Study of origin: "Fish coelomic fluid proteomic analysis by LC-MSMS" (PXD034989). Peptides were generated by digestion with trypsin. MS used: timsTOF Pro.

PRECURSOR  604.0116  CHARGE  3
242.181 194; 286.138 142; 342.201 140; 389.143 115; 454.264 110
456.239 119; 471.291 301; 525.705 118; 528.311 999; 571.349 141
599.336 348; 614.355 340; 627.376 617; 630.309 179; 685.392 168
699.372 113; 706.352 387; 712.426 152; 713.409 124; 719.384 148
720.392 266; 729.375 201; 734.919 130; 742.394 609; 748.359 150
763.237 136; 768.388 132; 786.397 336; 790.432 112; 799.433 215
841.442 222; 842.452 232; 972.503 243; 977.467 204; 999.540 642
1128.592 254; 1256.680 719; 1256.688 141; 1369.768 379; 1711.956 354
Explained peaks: 342.201 (b(3)), 454.264 (y(4)-NH3), 471.291 (y(4)), 528.311 (y(5)), 627.376 (y(6)), 685.392 (y(13)++), 734.919 (y(14)++), 790.432 (y(15)-H2O++), 799.433 (y(15)++), 999.540 (y(10)), 1128.592 (y(11)), 1256.688 (y(12)), 1369.768 (y(13))
Candidate peptides: {"VLEVIKEGSLDVGPLNK": "99%"}
Modified residues: none | Share of listed intensity explained: 40% | Bonds covered: 9 of 16